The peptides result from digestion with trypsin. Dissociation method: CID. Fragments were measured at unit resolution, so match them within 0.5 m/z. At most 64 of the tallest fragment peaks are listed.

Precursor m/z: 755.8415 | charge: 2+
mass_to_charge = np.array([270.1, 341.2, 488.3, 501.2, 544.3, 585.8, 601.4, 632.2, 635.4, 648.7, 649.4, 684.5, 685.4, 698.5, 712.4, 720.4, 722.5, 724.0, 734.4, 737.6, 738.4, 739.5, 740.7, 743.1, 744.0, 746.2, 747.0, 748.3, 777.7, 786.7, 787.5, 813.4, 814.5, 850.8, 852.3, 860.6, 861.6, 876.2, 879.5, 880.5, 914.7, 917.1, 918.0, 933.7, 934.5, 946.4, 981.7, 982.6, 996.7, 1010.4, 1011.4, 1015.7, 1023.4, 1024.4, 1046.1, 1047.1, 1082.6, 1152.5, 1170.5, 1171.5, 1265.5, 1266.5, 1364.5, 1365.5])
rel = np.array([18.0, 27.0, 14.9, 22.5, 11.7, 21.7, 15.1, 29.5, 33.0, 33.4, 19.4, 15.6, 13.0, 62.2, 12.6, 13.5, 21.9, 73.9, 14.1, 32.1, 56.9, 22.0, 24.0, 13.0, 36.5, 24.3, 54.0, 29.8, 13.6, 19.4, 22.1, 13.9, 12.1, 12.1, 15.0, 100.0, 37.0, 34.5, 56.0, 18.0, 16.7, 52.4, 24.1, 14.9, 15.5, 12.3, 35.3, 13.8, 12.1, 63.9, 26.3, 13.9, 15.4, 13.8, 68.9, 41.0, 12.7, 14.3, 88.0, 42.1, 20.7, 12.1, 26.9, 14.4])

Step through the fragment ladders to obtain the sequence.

The neutral mass of the precursor (m/z 755.8415, 2+) is 1509.668 Da.

y ions: C-terminus first, starting mass water plus a proton (19.018):
y(n) 488.3: +469.3 = a stretch that the mass alone does not identify
y(n) 635.4: +147.1 = maybe F, or M(+15.99)
y(n) 748.3: +112.9 = L/I
y(n) 879.5: +131.2 = M
y(n) 1010.4: +130.9 = M
y(n) 1170.5: +160.1 = C(+57.02)
Mass difference, last y ion to MH+: 340.2 = a stretch that the mass alone does not identify

b-ion ladder, read starting at the N-terminus, from a single proton (1.007):
b(n) 270.1: +269.1 = a gap (could be L/I + R, in either order)
b(n) 501.2: +231.1 = a gap (could be A + C(+57.02), in either order)
b(n) 632.2: +131.0 = M
b(n) 876.2: +244.0 = a gap (could be D + E, or F + P, or L/I + M, or M(+15.99) + P, in either order)
b(n) 1023.4: +147.2 = maybe F, or M(+15.99)
b(n) 1265.5: +242.1 = a gap (could be E + L/I, or K/Q + N, in either order)
b(n) 1364.5: +99.0 = V
(MH+ - H2O) less the final b ion: 128.2 = K/Q

Across the two ladders, b 270.1 to the complement of y 1170.5: 71.1 = A

What the steps support is [269.1]AC(+57.02)MML[147.2][242.1]V(K/Q); they leave the rest open. Any L could be I.

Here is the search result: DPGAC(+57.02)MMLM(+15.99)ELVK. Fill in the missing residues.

DPG accounts for the 269.1 gap (calc. 269.101).
M(+15.99) accounts for the 147.2 gap (calc. 147.035).
EL accounts for the 242.1 gap (calc. 242.127).
The whole peptide comes to 1509.670 Da, against 1509.668 measured.

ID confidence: confident
Fragment ions:
- y4, 488.3
- y5, 635.4
- y6, 748.3
- y7, 879.5
- y8, 1010.4
- y9, 1170.5
- y9^2+, 585.8
- y12^2+, 698.5
- b3, 270.1
- b5, 501.2
- b6, 632.2
- b8, 876.2
- b9, 1023.4
- b11, 1265.5
- b12, 1364.5
- y3-H2O or b4, 341.2
- b10 or y9-H2O, 1152.5
- parent-H2O^2+, 747.0
- y7 13C, 880.5
- y8 13C, 1011.4
- y9 13C, 1171.5
- b11 13C, 1266.5
- b12 13C, 1365.5